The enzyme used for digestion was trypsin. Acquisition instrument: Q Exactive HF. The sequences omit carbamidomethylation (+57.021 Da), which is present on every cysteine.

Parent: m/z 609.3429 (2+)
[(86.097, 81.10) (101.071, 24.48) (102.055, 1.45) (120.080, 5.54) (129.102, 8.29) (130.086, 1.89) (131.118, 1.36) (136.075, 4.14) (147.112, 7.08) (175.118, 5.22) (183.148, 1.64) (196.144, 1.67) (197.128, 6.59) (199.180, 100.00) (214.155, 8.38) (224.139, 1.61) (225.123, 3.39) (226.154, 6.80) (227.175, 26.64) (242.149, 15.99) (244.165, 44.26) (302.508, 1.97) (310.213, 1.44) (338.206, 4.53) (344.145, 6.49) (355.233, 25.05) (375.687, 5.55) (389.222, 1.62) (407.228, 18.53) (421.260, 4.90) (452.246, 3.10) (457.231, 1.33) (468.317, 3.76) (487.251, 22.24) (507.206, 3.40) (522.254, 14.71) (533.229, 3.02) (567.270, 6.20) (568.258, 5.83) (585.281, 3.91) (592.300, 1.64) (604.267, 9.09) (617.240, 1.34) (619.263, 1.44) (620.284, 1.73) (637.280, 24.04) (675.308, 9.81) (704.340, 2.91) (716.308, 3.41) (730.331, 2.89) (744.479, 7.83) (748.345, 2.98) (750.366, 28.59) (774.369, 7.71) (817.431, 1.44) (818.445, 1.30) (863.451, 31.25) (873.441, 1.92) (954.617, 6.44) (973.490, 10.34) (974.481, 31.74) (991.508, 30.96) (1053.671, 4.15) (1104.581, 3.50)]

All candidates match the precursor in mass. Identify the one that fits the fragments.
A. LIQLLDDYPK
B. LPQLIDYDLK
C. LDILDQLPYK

A fits best. Number of matched b and y ions: 13 for A, 2 for B and 3 for C.

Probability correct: 99%
Peak identities:
86.097	immonium L/I
101.071	immonium Q
129.102	y1-H2O
130.086	y1-NH3
136.075	immonium Y
147.112	y1
199.180	a2
214.155	internal IQ-CO
226.154	y2-H2O
227.175	b2
242.149	internal IQ
244.165	y2
338.206	b3-NH3
344.145	internal LDD
355.233	b3
375.687	y6++
407.228	y3
457.231	internal LLDD
468.317	b4
487.251	y8-H2O++
507.206	internal LDDY
522.254	y4
637.280	y5
750.366	y6
863.451	y7
973.490	y8-H2O
974.481	y8-NH3
991.508	y8
1104.581	y9